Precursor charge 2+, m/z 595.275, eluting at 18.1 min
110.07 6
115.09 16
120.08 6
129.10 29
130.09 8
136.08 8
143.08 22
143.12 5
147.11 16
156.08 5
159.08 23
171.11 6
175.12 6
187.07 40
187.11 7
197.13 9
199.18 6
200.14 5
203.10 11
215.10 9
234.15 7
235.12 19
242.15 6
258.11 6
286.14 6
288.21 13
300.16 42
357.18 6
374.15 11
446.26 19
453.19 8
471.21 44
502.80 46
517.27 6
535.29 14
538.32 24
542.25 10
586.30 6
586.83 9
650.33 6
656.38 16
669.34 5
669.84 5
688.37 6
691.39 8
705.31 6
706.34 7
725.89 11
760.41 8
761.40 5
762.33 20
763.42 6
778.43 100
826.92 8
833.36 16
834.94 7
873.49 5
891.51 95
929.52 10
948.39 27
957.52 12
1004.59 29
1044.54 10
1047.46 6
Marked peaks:
  110.07 immonium H
  115.09 a2
  136.08 immonium Y
  143.08 b2
  242.15 b3
  357.18 b4
  374.15 y3
  453.19 y4-H2O
  471.21 y4
  542.25 y5
  705.31 y6
  762.33 y7
  833.36 y8
  948.39 y9
  1047.46 y10
ID: AAVDAGYAPHSM, probability 99%
PTMs: none
Elemental formula: C51H76N14O17S
Explained intensity: 22%
Backbone bonds with an ion: 8 of 11
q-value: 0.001
Observed mass: 1188.535 Da
Cleavage: one end was not made by the enzyme

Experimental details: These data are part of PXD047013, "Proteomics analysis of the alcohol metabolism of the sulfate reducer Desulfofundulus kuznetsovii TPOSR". Sample from Desulfofundulus sp. TPOSR. Sample conditions: strain: TPOSR (DSM 110707); genome: GCF_011393055.1; material: cells; treatment: methanol (20 mM) as electron donor; time: mid-exponential phase. Proteolysis was carried out with trypsin. Peptides were fragmented with HCD and the spectra were recorded on Orbitrap Exploris 480.